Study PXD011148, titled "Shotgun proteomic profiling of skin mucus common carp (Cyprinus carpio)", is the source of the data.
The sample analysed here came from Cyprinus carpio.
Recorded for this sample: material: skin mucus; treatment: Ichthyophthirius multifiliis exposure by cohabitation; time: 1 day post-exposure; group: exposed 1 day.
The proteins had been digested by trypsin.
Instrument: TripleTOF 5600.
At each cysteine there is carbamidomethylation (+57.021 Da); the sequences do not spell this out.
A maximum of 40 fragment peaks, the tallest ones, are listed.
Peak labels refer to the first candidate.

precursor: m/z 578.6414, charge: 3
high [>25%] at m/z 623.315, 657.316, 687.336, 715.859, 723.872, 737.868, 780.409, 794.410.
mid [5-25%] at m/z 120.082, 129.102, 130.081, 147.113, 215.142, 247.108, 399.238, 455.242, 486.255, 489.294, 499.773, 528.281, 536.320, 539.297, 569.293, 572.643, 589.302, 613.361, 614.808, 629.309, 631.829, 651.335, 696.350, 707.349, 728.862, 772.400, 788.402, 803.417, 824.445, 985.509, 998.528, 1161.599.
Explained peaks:
147.113	y1
489.294	y4
539.297	y9^2
399.238	b3
528.281	b4
657.316	b5
623.315	b10^2
687.336	b11^2
737.868	b12^2
794.410	b13^2
129.102	y1-H2O
723.872	y12-H2O^2
780.409	y13-H2O^2
455.242	b7-NH3^2
614.808	b10-NH3^2
728.862	b12-H2O^2
572.643	prec-H2O^3
120.082	Imm-F
Proposed peptides: {"RLEEELRGFDQTLK": "99%"}
Molecular formula: C75H124N22O25
Calculated mass: 1732.9108 Da
Precursor error: -4.9 ppm
Matched intensity: 66%
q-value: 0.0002